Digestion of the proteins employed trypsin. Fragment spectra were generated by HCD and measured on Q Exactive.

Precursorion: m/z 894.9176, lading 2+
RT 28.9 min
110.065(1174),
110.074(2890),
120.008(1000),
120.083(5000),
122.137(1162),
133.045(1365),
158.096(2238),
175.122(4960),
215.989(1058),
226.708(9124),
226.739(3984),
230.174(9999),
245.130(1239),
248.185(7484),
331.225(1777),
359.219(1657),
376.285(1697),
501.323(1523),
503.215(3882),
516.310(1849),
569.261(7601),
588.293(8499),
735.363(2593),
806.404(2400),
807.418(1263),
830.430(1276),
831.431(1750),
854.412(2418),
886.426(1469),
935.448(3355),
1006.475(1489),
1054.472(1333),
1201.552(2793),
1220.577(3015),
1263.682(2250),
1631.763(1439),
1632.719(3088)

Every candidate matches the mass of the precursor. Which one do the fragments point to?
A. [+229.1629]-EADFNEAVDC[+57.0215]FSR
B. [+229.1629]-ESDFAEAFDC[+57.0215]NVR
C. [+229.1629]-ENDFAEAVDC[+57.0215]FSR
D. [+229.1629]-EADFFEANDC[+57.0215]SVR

Answer: C

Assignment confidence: almost certain
Peak annotations: y1 175.122 | y4 569.261 | y9 1054.472 | y10 1201.552 | b1 359.219 | b3 588.293 | b4 735.363 | b5 806.404 | b6 935.448 | b7 1006.475 | b9 1220.577 | y1-NH3 158.096 | y2-NH3 245.130 | a1 331.225 | imm(F) 120.083 | imm(C(cam)) 133.045 | intact tag 230.174 | b5 isotope 807.418